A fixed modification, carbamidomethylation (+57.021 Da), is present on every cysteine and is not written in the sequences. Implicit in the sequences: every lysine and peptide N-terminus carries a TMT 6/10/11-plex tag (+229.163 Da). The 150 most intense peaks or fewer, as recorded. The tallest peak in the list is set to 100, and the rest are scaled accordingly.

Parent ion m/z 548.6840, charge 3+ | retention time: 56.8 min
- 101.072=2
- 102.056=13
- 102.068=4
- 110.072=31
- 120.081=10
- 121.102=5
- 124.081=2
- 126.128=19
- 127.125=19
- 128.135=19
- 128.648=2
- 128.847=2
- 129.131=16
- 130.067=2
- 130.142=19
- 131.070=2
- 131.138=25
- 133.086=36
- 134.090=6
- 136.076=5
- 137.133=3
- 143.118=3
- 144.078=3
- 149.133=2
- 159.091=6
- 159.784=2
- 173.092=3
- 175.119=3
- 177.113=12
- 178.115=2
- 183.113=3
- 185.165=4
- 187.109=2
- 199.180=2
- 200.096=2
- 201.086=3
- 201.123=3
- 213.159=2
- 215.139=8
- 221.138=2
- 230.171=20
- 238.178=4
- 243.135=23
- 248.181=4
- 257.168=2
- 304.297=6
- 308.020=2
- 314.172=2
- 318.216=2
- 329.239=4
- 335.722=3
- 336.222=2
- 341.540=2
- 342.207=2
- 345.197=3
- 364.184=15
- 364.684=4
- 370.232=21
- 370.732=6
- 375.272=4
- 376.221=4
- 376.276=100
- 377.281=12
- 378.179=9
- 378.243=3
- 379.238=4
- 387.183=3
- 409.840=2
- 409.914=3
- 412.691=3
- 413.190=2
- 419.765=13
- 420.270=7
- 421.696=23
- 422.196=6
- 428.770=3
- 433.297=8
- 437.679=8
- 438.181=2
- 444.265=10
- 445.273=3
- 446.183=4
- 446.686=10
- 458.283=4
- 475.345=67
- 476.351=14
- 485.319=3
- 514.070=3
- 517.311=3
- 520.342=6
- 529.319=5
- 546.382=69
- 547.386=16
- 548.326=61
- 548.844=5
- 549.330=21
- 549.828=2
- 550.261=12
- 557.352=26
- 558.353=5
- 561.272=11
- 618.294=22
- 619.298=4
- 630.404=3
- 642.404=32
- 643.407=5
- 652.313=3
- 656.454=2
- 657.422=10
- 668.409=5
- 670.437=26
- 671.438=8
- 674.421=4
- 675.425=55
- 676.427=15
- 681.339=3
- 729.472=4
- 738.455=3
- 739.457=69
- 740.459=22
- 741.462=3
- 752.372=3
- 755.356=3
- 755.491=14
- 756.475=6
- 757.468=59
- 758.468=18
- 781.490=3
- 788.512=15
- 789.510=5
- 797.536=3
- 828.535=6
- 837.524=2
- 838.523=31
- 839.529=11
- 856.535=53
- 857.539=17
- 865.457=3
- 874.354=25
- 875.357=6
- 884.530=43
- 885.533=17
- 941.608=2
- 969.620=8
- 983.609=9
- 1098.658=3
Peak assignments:
mz,ion
102.06,imm E
126.13,reporter
127.13,reporter
128.14,reporter
129.13,reporter
130.14,reporter
131.14,reporter
173.09,internal-EA-CO
183.11,internal-LS-H2O
185.17,internal-VL-CO
187.11,internal-SV
201.09,internal-EA
201.12,internal-LS
213.16,internal-VL
215.14,internal-LE-CO
230.17,whole tag
238.18,y2++
243.14,internal-LE
314.17,internal-LEA
329.24,b1
376.28,y1
377.28,y1 iso1
444.27,b2
445.27,b2 iso1
475.35,y2
476.35,y2 iso1
546.38,y3
547.39,y3 iso1
557.35,b3
558.35,b3 iso1
657.42,y4-H2O
670.44,b4
671.44,b4 iso1
675.43,y4
676.43,y4 iso1
729.47,a5
739.46,b5-H2O
740.46,b5-H2O iso1
741.46,b5-H2O iso2
757.47,b5
758.47,b5 iso1
788.51,y5
789.51,y5 iso1
828.54,a6
838.52,b6-H2O
839.53,b6-H2O iso1
856.54,b6
857.54,b6 iso1
969.62,b7
1098.66,b8
Ranking:
1. VN[Deamidated]LLSVLEAVK (very strong, 99%)
Modifications: deamidation on N2; Calculated mass: 1643.0275 Da; Precursor error: +1.6 ppm; Explained intensity: 58%; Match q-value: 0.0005; Neutral mass: 1643.030 Da; Residues whose order the peaks leave open: none

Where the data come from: Species of origin: Rattus norvegicus. Experimental condition: material: adenohypophysis; multiplexed conditions: negative control and GnRH (gonadorelin) treated. The proteins underwent trypsin digestion. The mass spectrometer used was Q Exactive HF, with HCD as the fragmentation method.